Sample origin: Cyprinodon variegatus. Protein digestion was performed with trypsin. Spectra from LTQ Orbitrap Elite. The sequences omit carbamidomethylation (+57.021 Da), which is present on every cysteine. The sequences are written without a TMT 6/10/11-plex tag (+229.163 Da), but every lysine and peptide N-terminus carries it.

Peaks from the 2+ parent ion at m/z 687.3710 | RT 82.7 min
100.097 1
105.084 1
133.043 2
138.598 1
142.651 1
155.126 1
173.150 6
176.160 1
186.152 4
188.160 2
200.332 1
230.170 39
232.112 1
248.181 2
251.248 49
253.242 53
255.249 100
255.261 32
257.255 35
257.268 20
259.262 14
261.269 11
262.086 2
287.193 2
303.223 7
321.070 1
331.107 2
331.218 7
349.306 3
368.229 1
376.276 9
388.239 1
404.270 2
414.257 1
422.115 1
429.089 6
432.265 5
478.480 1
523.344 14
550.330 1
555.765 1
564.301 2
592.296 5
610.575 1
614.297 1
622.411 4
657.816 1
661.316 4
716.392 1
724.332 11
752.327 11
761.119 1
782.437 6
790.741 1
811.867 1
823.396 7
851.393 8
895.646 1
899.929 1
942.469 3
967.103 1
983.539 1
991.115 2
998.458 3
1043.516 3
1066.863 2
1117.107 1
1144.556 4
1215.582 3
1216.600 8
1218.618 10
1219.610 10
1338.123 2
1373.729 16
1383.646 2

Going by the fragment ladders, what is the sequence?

Precursor m/z 687.3710 at 2+ works out to 1372.727 Da neutral mass.

Here is the y series, read from the C-terminus and starting from water plus a proton (19.018):
y1 376.276: +357.258 = K(+229.16)
y2 523.344: +147.068 = F
y3 622.411: +99.067 = V
y4 782.437: +160.026 = C(+57.02)
y5 942.469: +160.032 = C(+57.02)
y6 1043.516: +101.047 = T
Remainder from the last y ion to MH+: 330.22 = T with the terminal +229.16

In the b series, reading runs from the N-terminus and begins at a proton (1.007):
b1 331.218: +330.211 = T with the terminal +229.16
b2 432.265: +101.047 = T
b3 592.296: +160.031 = C(+57.02)
b4 752.327: +160.031 = C(+57.02)
b5 851.393: +99.066 = V
b6 998.458: +147.065 = F
From the last b ion up to MH+ less water: 357.27 = K(+229.16)

Matched to TTCCVFK, 1372.725 Da calc.

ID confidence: 99%
Interpreted peaks: 230.170 cleaved tag; 1373.729 p; 523.344 y2; 752.327 b4; 724.332 a4; 376.276 y1; 851.393 b5; 303.223 a1; 823.396 a5; 331.218 b1; 782.437 y4; 592.296 b3; 432.265 b2; 622.411 y3; 1043.516 y6; 998.458 b6; 942.469 y5; 404.270 a2; 133.043 C(cam) immonium; 564.301 a3; 414.257 b2-H2O